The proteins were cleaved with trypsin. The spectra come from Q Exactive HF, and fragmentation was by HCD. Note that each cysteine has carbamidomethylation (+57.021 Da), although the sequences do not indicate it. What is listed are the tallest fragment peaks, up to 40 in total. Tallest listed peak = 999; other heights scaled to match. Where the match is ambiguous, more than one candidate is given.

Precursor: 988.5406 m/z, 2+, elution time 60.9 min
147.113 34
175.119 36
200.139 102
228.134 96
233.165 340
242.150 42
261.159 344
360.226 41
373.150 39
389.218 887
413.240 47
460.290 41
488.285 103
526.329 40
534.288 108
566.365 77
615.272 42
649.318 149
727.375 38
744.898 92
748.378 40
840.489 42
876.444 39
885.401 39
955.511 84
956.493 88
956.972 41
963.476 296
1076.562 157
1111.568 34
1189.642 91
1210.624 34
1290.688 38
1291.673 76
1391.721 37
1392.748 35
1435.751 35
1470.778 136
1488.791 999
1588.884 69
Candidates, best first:
  FIQVPTTLLSQVDSSVGGK | high
Modified residues: none | Molecular formula: C88H146N22O29 | Calculated monoisotopic mass: 1975.0626 Da | Bonds covered: 14 of 18 | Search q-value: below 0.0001 | Measured neutral mass: 1975.067 Da | Order not shown by the fragments: F1-I2, V16-G18
Explained peaks:
ion	m/z
y15	1488.791
b3	389.218
b2	261.159
a2	233.165
y10	963.476
y11	1076.562
y7	649.318
y15-H2O	1470.778
y6	534.288
b4	488.285
int. QV-CO	200.139
int. QV	228.134
y15++	744.898
y12	1189.642
int. PTTL	413.240
int. IQ	242.150
y4	360.226
a4	460.290
y8	748.378
y9	876.444
y13	1290.688
y14	1391.721
y1	147.113